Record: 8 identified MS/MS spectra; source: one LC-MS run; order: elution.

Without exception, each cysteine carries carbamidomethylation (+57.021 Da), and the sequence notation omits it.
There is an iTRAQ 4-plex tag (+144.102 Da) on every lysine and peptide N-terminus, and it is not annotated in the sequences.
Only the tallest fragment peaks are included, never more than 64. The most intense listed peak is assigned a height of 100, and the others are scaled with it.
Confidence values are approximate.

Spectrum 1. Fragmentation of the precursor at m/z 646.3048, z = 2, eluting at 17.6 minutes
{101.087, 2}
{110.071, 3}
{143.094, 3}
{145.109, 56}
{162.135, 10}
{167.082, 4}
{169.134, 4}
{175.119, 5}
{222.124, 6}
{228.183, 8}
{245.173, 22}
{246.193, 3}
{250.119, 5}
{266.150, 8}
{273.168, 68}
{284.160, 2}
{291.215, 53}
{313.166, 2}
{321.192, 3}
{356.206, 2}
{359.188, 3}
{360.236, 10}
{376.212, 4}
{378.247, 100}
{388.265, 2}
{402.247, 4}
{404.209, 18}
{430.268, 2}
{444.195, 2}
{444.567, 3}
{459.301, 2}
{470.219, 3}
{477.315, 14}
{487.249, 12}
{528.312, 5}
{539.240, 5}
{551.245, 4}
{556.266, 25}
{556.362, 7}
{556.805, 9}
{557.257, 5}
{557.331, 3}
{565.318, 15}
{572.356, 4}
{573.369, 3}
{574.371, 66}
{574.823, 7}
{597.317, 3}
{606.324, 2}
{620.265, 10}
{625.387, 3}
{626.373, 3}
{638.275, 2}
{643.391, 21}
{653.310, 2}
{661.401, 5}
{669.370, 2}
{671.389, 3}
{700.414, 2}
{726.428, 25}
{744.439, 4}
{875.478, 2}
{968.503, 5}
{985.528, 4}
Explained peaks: 291.215 y(1); 378.247 y(2); 477.315 y(3); 574.371 y(4); 273.168 b(1); 404.209 b(2); 551.245 b(3); 360.236 y(2)-H2O; 459.301 y(3)-H2O; 556.362 y(4)-H2O; 643.391 y(5)-H3PO4; 487.249 b(3)-CH4SO; 620.265 b(4)-H3PO4; 245.173 a(1); 376.212 a(2); 597.317 parent-H3PO4++; 266.150 int PVS-H2O; 284.160 int PVS; 145.109 whole tag
Assignment: QMM[+15.9949]S[+79.9663]PVSK
Match confidence: near certain, 99%
Runners-up: none
Protein match: Angiomotin-like protein 1 (AMOTL1, Q8IY63); Measured neutral mass: 1290.595 Da

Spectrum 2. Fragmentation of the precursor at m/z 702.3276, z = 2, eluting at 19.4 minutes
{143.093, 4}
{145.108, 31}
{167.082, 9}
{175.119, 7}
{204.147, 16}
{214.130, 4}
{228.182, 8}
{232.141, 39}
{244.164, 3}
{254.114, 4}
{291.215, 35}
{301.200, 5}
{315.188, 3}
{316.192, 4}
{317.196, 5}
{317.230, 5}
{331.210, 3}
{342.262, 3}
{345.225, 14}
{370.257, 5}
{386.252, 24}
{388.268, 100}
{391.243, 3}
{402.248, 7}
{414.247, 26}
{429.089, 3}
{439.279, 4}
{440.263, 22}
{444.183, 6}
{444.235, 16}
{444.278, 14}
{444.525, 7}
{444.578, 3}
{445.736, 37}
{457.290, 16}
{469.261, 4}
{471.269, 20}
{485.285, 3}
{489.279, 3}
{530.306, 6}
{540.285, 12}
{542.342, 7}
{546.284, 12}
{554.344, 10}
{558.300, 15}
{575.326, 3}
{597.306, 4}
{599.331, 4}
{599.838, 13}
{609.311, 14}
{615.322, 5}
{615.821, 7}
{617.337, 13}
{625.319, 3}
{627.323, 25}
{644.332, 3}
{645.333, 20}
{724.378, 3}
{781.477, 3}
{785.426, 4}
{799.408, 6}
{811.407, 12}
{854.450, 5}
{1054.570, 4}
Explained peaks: 291.215 y(1); 388.268 y(2); 232.141 b(1); 370.257 y(2)-H2O; 457.290 y(3)-H3PO4; 204.147 a(1); 145.108 whole tag
Assignment: SGAASM[+15.9949]PSS[+79.9663]PK
Match confidence: very likely, 85%
Runners-up: none
Protein match: Pleckstrin homology-like domain family B member 2 (PHLDB2, Q86SQ0); Measured neutral mass: 1402.641 Da

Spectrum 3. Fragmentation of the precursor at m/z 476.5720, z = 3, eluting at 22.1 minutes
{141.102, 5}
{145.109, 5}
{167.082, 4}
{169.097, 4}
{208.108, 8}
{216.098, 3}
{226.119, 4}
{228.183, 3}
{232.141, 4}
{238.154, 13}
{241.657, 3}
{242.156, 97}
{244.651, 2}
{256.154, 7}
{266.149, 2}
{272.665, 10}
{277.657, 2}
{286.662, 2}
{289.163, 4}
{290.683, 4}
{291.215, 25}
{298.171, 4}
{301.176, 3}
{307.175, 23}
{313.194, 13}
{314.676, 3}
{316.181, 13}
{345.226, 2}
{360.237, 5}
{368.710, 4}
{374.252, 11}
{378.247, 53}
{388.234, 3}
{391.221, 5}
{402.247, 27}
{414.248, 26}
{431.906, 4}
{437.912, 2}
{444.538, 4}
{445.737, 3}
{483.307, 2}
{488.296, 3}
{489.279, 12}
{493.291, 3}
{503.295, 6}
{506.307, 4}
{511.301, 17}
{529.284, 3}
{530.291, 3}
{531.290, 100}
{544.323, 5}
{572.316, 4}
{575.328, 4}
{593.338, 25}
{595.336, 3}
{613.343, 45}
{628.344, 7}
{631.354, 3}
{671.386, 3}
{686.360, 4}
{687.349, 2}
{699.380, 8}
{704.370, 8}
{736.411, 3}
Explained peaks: 291.215 y(1); 378.247 y(2); 238.154 y(3)++; 232.141 b(1); 289.163 b(2); 402.247 b(3); 531.290 b(4); 628.344 b(5); 699.380 b(6); 360.237 y(2)-H2O; 544.323 y(4)-H3PO4; 272.665 y(4)-H3PO4++; 631.354 y(5)-H3PO4; 316.181 y(5)-H3PO4++; 374.252 a(3); 503.295 a(4); 671.386 a(6); 141.102 int PA-CO; 169.097 int PA; 145.109 whole tag
Assignment: SGLEPASS[+79.9663]PSK
Match confidence: near certain, 98%
Runners-up: none
Protein match: Nuclear receptor corepressor 2 (NCOR2, Q9Y618); Measured neutral mass: 1426.694 Da

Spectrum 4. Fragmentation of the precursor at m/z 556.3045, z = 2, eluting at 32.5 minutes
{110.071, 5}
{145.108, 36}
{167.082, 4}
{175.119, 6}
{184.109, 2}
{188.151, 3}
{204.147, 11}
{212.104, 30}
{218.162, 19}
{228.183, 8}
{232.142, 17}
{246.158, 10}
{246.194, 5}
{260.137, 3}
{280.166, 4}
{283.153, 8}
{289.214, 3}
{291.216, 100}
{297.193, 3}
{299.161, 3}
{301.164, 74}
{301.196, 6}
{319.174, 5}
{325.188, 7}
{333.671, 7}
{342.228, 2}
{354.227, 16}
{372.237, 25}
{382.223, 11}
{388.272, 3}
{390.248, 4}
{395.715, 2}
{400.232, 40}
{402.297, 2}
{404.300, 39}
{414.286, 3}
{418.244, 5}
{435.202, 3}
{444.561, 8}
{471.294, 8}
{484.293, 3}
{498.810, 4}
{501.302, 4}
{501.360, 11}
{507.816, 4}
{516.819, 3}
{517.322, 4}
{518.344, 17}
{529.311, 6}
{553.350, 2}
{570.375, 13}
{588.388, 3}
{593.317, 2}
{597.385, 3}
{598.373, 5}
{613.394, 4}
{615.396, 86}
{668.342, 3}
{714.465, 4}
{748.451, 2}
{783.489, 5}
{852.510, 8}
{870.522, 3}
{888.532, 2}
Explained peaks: 291.216 y(1); 404.300 y(2); 246.158 b(1); 570.375 y(4)-H3PO4; 218.162 a(1); 145.108 whole tag
Assignment: TPTS[+79.9663]PIK
Match confidence: very likely, 90%
Runners-up: TPTS[+79.9663]PLK, long shot, 5%
I/L variants: identical fragment masses.
Measured neutral mass: 1110.594 Da

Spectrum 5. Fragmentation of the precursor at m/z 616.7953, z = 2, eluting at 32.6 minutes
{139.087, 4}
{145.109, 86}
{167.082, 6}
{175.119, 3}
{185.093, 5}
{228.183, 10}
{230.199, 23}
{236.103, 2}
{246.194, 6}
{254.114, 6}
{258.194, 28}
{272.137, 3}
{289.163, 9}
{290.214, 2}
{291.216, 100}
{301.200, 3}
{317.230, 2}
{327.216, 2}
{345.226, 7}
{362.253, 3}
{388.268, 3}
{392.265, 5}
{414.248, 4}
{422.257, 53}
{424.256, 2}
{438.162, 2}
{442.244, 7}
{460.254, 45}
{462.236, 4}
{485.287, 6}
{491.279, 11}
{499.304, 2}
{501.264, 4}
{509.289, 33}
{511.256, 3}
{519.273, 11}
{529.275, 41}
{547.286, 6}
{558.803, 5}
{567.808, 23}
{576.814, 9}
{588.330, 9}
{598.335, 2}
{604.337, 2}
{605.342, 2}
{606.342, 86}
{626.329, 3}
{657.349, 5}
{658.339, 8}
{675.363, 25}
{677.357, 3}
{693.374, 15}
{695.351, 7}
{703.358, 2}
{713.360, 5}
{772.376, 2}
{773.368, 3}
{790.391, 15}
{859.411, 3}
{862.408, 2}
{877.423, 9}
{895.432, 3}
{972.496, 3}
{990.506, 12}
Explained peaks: 291.216 y(1); 422.257 y(2); 509.289 y(3); 606.342 y(4); 258.194 b(1); 345.226 b(2); 460.254 b(3); 491.279 y(3)-H2O; 588.330 y(4)-H2O; 675.363 y(5)-H3PO4; 790.391 y(6)-H3PO4; 877.423 y(7)-H3PO4; 327.216 b(2)-H2O; 442.244 b(3)-H2O; 529.275 b(4)-H3PO4; 626.329 b(5)-H3PO4; 713.360 b(6)-H3PO4; 230.199 a(1); 317.230 a(2); 567.808 parent-H3PO4++; 167.082 int PS-H2O; 185.093 int PS; 145.109 whole tag
Assignment: LSDS[+79.9663]PSMK
Match confidence: near certain, 98%
Runners-up: none
Protein match: Polymerase delta-interacting protein 3 (POLDIP3, Q9BY77); Measured neutral mass: 1231.576 Da

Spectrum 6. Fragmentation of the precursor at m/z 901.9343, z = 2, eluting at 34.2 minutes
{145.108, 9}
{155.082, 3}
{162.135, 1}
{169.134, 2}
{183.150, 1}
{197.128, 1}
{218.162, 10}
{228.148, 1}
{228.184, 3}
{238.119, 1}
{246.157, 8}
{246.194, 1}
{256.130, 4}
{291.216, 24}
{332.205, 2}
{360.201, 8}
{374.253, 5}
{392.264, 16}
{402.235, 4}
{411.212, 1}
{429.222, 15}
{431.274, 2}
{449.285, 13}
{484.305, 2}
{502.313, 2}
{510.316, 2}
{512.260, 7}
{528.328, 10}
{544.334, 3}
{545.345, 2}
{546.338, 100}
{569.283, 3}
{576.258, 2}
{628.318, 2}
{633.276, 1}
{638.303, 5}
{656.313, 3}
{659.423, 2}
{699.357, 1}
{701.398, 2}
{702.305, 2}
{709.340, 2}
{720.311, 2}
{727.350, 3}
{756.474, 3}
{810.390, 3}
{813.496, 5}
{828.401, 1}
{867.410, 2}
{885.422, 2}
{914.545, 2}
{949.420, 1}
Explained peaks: 291.216 y(1); 392.264 y(2); 449.285 y(3); 546.338 y(4); 659.423 y(5); 756.474 y(6); 813.496 y(7); 914.545 y(8); 246.157 b(1); 360.201 b(2); 374.253 y(2)-H2O; 431.274 y(3)-H2O; 528.328 y(4)-H2O; 429.222 b(3)-H3PO4; 576.258 b(4)-H3PO4; 633.276 b(5)-H3PO4; 720.311 b(6)-H3PO4; 949.420 b(9)-H3PO4; 218.162 a(1); 332.205 a(2); 155.082 int GP; 238.119 int TGP-H2O; 256.130 int TGP; 145.108 whole tag
Assignment: TNS[+79.9663]M[+15.9949]GSATGPLPGTK
Match confidence: near certain, 98%
Runners-up: none
Protein match: Zinc finger protein 609 (ZNF609, O15014); Measured neutral mass: 1801.854 Da

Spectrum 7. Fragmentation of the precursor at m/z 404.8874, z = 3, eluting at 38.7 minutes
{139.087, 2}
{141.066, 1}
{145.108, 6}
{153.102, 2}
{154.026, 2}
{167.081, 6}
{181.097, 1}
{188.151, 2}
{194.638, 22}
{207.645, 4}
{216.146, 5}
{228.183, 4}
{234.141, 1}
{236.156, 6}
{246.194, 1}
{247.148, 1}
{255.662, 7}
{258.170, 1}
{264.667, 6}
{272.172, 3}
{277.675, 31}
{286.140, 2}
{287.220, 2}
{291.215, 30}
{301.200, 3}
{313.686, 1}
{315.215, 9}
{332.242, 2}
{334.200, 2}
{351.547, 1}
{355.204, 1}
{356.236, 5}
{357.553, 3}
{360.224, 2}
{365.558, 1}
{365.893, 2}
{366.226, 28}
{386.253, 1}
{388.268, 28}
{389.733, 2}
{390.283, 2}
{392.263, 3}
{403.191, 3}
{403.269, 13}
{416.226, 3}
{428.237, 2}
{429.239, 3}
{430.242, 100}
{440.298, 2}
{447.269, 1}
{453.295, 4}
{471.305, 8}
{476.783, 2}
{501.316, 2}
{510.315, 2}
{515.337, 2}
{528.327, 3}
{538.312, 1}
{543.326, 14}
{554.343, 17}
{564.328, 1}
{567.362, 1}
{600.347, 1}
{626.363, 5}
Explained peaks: 291.215 y(1); 388.268 y(2); 194.638 y(2)++; 216.146 b(1); 315.215 b(2); 430.242 b(3); 543.326 b(4); 471.305 y(3)-H3PO4; 236.156 y(3)-H3PO4++; 626.363 b(5)-H2O; 188.151 a(1); 287.220 a(2); 145.108 whole tag
Assignment: AVDITT[+79.9663]PK
Match confidence: very likely, 95%
Runners-up: none
Protein match: PC4 and SFRS1-interacting protein (PSIP1, O75475); Measured neutral mass: 1211.640 Da

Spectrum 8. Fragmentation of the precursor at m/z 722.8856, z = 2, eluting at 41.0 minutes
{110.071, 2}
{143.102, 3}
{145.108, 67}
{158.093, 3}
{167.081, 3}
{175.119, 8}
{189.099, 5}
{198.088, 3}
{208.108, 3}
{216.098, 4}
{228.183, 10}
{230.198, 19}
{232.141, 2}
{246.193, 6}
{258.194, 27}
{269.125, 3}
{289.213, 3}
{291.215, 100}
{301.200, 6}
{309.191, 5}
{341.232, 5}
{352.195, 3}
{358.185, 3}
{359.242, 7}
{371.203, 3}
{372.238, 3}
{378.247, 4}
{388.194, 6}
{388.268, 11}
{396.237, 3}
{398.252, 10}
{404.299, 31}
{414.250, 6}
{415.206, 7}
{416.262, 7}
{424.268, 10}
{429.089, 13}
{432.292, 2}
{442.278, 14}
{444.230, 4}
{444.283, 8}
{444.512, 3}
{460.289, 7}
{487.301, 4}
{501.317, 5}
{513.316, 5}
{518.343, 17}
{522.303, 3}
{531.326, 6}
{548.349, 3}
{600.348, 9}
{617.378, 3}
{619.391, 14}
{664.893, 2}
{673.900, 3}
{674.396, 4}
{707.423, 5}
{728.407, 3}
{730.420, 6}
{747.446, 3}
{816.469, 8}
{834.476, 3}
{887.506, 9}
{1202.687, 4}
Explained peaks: 291.215 y(1); 404.299 y(2); 518.343 y(3); 619.391 y(4); 747.446 y(5); 258.194 b(1); 359.242 b(2); 460.289 b(3); 531.326 b(4); 501.317 y(3)-NH3; 730.420 y(5)-NH3; 816.469 y(6)-H3PO4; 887.506 y(7)-H3PO4; 341.232 b(2)-H2O; 442.278 b(3)-H2O; 513.316 b(4)-H2O; 600.348 b(5)-H3PO4; 728.407 b(6)-H3PO4; 230.198 a(1); 432.292 a(3); 673.900 parent-H3PO4++; 198.088 int TN-H2O; 216.098 int TN; 145.108 whole tag; 674.396 parent-H3PO4++ iso1
Assignment: LTTAS[+79.9663]QTNIK
Match confidence: near certain, 99%
Runners-up: none
Protein match: U3 small nucleolar RNA-associated protein NOL7 (NOL7, Q9UMY1); Measured neutral mass: 1443.757 Da

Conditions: The sample was taken from Homo sapiens. Sample conditions: strain: HCT116; material: cells; extract: IMAC phosphopeptide enrichment; itraq mix: metastatic clone (116, 117) and non-metastatic parent clone (114, 115). Digestion protease: trypsin. The measurements were made on LTQ Orbitrap Velos.